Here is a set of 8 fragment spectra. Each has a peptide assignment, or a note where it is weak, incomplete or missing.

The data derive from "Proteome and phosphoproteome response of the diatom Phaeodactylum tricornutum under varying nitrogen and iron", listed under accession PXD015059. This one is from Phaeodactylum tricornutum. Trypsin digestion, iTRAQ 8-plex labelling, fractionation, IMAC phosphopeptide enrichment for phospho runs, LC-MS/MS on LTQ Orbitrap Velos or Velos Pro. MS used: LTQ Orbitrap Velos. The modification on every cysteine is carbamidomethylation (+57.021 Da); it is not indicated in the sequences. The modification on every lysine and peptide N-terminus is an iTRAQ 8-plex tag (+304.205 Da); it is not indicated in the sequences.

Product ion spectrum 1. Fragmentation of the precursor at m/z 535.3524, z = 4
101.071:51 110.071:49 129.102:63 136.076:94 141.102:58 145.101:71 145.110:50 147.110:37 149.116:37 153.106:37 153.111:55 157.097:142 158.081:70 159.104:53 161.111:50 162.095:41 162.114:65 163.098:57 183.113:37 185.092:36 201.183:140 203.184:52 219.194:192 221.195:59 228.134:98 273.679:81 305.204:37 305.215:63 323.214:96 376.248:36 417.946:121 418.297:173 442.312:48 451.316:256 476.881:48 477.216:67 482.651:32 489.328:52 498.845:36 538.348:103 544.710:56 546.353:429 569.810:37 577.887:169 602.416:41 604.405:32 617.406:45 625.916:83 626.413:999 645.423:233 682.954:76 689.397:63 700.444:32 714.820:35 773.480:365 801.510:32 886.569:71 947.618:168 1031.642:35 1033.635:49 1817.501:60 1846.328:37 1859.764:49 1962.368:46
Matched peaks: 101.071 -> imm Q, 157.097 -> internal-PS-CO, 185.092 -> internal-PS, 228.134 -> internal-QV, 305.215 -> tag ion, 417.946 -> y6+++, 418.297 -> b1, 442.312 -> y2++, 451.316 -> y1, 546.353 -> b2, 577.887 -> y5++, 626.413 -> y6++, 645.423 -> b3, 682.954 -> y7++, 773.480 -> b4, 801.510 -> internal-PSALK, 886.569 -> b5
Proposed peptides:
1. LQVQIPSALKK picked at isotope +1 (confidence 99%)
Molecular formula: C77[13C]21H173N24[15N]3O24 | Explained intensity: 54% | Measured neutral mass: 2137.380 Da (M+1 peak) | Order taken from the database: S7-L9

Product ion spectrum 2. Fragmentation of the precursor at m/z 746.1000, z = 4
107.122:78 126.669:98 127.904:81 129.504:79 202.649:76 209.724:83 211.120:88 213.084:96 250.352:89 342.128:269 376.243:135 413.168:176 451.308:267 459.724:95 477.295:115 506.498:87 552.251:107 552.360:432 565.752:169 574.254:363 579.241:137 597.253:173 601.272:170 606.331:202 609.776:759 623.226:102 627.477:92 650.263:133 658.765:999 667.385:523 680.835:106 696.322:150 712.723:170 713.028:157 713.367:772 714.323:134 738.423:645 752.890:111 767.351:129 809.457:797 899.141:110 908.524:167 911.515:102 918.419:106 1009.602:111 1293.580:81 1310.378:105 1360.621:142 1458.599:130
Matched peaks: 213.084 -> internal-PD, 342.128 -> internal-PDE, 376.243 -> b1, 413.168 -> internal-APDE, 451.308 -> y1, 477.295 -> b2, 552.360 -> y2, 606.331 -> b3, 667.385 -> y3, 713.367 -> y11++, 738.423 -> y4, 752.890 -> y12-H2O++, 809.457 -> y5, 908.524 -> y6, 918.419 -> b6-H3PO4, 1360.621 -> b11-H3PO4, 1458.599 -> b11
Proposed peptides:
1. ATEDS(+79.97)QDNAAAPDEATTVAADTK picked at isotope +1 (confidence 98%)
Molecular formula: C105[13C]14H195N32[15N]2O52P | Explained intensity: 48% | Measured neutral mass: 2980.371 Da (M+1 peak) | Order taken from the database: D4-A11, D13-T17

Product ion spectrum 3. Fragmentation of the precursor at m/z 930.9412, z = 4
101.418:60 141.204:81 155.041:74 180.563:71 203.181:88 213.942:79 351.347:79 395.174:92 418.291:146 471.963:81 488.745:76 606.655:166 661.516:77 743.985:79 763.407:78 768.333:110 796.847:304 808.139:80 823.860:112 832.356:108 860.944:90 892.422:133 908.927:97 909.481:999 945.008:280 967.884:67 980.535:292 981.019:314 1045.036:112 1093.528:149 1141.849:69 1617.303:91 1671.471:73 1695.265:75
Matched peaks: none
Proposed peptides: unknown
Measured neutral mass: 3719.736 Da

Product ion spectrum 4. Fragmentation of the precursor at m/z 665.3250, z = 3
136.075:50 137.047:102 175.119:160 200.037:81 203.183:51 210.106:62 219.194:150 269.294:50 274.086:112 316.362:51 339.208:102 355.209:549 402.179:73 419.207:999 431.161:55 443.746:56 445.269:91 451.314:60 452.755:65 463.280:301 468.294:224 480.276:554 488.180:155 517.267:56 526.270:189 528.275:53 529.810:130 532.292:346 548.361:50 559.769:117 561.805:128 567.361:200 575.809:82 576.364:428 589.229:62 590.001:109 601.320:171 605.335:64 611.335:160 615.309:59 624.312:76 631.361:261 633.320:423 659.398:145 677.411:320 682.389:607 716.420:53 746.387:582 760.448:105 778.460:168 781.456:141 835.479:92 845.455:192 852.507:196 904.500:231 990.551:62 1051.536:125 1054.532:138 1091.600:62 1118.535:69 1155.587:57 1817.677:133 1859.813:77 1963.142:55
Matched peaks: 175.119 -> y1, 210.106 -> y3++, 402.179 -> y3-NH3, 419.207 -> y3, 445.269 -> b2-H2O, 463.280 -> b2, 532.292 -> y4, 559.769 -> y10-H3PO4++, 576.364 -> b3, 631.361 -> y5, 659.398 -> b4-H2O, 677.411 -> b4, 746.387 -> y6, 760.448 -> b5-H2O, 778.460 -> b5, 835.479 -> b6, 845.455 -> y7, 904.500 -> b7-H3PO4, 1051.536 -> b8-H3PO4, 1118.535 -> y10-H3PO4
Proposed peptides:
1. GTITTGS(+79.97)M(+15.99)VDVIP(+15.99)MR (confidence 99%)
Molecular formula: C73[13C]7H141N21[15N]O30PS2 | Explained intensity: 45% | Measured neutral mass: 1992.953 Da | Order taken from the database: G1-T2, S7-M8, P13-M14

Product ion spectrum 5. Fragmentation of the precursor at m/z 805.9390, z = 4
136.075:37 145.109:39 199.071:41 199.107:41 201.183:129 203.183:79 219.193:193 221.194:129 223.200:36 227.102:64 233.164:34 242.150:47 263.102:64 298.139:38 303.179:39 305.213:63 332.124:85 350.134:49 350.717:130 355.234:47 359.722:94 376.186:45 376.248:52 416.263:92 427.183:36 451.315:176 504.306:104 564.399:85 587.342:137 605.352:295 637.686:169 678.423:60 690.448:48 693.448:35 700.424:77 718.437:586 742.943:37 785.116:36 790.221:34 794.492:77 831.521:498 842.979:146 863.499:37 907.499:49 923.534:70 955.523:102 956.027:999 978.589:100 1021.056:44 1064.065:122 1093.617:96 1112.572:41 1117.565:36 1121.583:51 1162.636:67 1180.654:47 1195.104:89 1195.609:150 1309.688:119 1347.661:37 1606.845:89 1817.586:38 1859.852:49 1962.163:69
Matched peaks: 199.107 -> internal-EP-CO, 227.102 -> internal-EP, 263.102 -> internal-FD, 298.139 -> internal-PEA, 305.213 -> tag ion, 332.124 -> internal-FDS-H2O, 350.134 -> internal-FDS, 376.186 -> internal-LFD, 376.248 -> b1, 427.183 -> internal-EPEA, 451.315 -> y1, 504.306 -> b3, 564.399 -> y2, 587.342 -> b4-H2O, 605.352 -> b4, 637.686 -> y11+++, 678.423 -> y6++, 690.448 -> a5, 693.448 -> y3, 700.424 -> b5-H2O, 718.437 -> b5, 742.943 -> y7++, 794.492 -> y4, 831.521 -> b6, 842.979 -> y9++, 907.499 -> y10++, 923.534 -> y5, 956.027 -> y11++, 978.589 -> b7, 1064.065 -> y13++, 1093.617 -> b8, 1112.572 -> y14-H2O++, 1121.583 -> y14++, 1162.636 -> b9-H2O, 1180.654 -> b9, 1195.104 -> y15++, 1195.609 -> y15++ isotope, 1309.688 -> b10
Proposed peptides:
1. AGATLLFDSEPEAEEKETELK picked at isotope +1 (confidence 99%)
Molecular formula: C121[13C]21H231N32[15N]3O48 | Explained intensity: 74% | Measured neutral mass: 3219.727 Da (M+1 peak) | Order taken from the database: G2-A3, A13-E14

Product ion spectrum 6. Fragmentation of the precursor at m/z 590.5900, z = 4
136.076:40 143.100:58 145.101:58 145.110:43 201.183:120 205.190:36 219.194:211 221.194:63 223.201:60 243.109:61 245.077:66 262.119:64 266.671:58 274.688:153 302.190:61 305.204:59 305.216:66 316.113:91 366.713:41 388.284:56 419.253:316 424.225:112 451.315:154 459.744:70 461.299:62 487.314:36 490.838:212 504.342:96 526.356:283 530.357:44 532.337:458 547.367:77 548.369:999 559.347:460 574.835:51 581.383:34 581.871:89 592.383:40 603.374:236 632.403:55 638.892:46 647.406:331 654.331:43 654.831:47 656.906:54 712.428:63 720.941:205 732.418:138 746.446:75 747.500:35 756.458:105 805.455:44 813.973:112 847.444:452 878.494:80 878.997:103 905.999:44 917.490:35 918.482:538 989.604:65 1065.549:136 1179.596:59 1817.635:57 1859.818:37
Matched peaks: 243.109 -> internal-NQ, 245.077 -> internal-ED, 262.119 -> internal-FN, 274.688 -> y2++, 305.216 -> tag ion, 316.113 -> internal-AED, 419.253 -> b1, 451.315 -> y1, 490.838 -> y3++, 504.342 -> a2, 526.356 -> y4++, 530.357 -> y2-H2O, 532.337 -> b2, 548.369 -> y2, 581.871 -> y5-NH3++, 603.374 -> b3, 632.403 -> internal-QAK, 638.892 -> y6-NH3++, 647.406 -> y6++, 712.428 -> y7-NH3++, 720.941 -> y7++, 732.418 -> b4, 746.446 -> internal-NQAK, 756.458 -> y8++, 805.455 -> y9-NH3++, 813.973 -> y9++, 847.444 -> b5, 878.494 -> y10++, 878.997 -> y10++ isotope, 905.999 -> b11++, 918.482 -> b6, 1065.549 -> b7, 1179.596 -> b8
Proposed peptides:
1. NLAEDAFNQAKPK picked at isotope +1 (confidence 99%)
Molecular formula: C84[13C]21H172N27[15N]3O30 | Explained intensity: 72% | Measured neutral mass: 2358.331 Da (M+1 peak) | Order taken from the database: none

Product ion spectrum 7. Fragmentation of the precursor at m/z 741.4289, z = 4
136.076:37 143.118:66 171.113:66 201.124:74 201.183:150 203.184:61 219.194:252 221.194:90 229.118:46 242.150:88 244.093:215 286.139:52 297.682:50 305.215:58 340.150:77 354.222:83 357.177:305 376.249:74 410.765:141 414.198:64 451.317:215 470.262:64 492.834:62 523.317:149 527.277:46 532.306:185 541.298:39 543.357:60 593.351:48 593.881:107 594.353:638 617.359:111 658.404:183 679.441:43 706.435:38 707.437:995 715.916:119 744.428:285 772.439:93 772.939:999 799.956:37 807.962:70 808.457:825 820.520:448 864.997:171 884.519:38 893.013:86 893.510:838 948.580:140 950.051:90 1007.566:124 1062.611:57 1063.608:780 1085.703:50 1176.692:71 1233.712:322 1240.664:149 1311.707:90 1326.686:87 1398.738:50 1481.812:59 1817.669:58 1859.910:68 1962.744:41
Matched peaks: 143.118 -> internal-IG-CO, 171.113 -> internal-IG, 201.124 -> internal-DI-CO, 229.118 -> internal-DI, 242.150 -> internal-LQ, 244.093 -> internal-QD, 286.139 -> internal-DIG, 305.215 -> tag ion, 357.177 -> internal-LQD, 376.249 -> b1, 414.198 -> internal-QDIG, 451.317 -> y1, 470.262 -> internal-ILQD, 492.834 -> y3++, 523.317 -> b2, 543.357 -> y4++, 593.881 -> y5++, 594.353 -> b3, 658.404 -> y6++, 679.441 -> a4, 707.437 -> b4, 715.916 -> y7++, 744.428 -> y8++, 772.939 -> y9++, 808.457 -> y10++, 820.520 -> b5, 864.997 -> y11++, 893.510 -> y12++, 948.580 -> b6, 950.051 -> y13++, 1007.566 -> y14++, 1063.608 -> b7, 1085.703 -> y4, 1176.692 -> b8, 1233.712 -> b9
Proposed peptides:
1. AFAILQDIGLAGGDETTTKK picked at isotope +1 (confidence 99%)
Molecular formula: C111[13C]21H221N32[15N]3O40 | Explained intensity: 79% | Measured neutral mass: 2961.686 Da (M+1 peak) | Order taken from the database: T18-K19

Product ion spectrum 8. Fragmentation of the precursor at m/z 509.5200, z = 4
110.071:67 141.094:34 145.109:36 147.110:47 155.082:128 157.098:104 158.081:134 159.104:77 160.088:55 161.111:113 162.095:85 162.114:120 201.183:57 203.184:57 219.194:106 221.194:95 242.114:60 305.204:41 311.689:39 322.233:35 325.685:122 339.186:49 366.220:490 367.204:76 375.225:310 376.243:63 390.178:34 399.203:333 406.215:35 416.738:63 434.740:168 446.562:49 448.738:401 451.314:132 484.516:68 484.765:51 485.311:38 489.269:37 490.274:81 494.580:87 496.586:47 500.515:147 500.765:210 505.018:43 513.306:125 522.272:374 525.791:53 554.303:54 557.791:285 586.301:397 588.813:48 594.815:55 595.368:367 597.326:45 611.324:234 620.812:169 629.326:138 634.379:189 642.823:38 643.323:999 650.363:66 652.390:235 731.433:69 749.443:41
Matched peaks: 110.071 -> imm H, 155.082 -> internal-PG, 242.114 -> internal-PGS, 325.685 -> b3++, 366.220 -> y5-H2O++, 375.225 -> y5++, 390.178 -> internal-FAGN, 399.203 -> b4++, 448.738 -> b5++, 451.314 -> y1, 485.311 -> a2, 505.018 -> prec-NH3++++, 513.306 -> b2, 522.272 -> b6++, 557.791 -> b7++, 586.301 -> b8++, 595.368 -> y3, 634.379 -> y4-H2O, 643.323 -> b9++, 650.363 -> b3, 652.390 -> y4, 731.433 -> y5-H2O, 749.443 -> y5
Proposed peptides:
1. AHHM(+15.99)VFAGNPGSGK picked at isotope +1 (confidence 60%)
2. AHHM(+15.99)VFAGN(+0.98)PGSGK (confidence 25%)
Measured neutral mass: 2034.051 Da (M+1 peak)